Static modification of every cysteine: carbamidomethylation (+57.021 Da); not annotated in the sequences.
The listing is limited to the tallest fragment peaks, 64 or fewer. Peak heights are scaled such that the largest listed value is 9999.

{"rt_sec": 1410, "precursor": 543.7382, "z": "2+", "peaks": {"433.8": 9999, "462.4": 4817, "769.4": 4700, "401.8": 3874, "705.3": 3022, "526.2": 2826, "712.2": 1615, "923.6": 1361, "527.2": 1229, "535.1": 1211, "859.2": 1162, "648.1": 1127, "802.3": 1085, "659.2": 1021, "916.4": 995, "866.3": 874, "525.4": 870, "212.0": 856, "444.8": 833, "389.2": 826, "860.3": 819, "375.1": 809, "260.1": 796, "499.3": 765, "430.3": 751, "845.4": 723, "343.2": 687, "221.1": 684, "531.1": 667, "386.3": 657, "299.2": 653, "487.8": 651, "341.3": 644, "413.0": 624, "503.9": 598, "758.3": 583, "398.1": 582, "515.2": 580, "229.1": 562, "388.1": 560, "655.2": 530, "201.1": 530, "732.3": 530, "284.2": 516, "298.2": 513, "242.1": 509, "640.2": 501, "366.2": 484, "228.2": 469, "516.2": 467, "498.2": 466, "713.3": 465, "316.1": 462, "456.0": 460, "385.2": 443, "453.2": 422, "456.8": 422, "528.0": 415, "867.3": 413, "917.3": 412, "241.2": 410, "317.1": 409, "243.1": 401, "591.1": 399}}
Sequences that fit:
* YGPGGEGFM(+15.99)R 99%
Explained intensity: 44%
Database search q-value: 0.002
Protein match: Cystathionine beta-lyase PatB (patB, Q08432)
Stretches of unproven order: G7-R10
Identified fragments:
- 526.2: y4
- 655.2: y5
- 712.2: y6
- 769.4: y7
- 866.3: y8
- 433.8: y8^2
- 923.6: y9
- 462.4: y9^2
- 221.1: b2
- 375.1: b4
- 527.2: y4 isotope
- 713.3: y6 isotope
- 867.3: y8 isotope

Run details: The material is from Bacillus subtilis subsp. subtilis NCIB 3610 = ATCC 6051 = DSM 10. Conditions of this sample: strain: NCIB 3610; material: pellicle biofilm cells; time: 32 h. The enzyme used for digestion was trypsin. Fragmentation method: HCD. The fragment scans are low resolution (about ±0.5 m/z).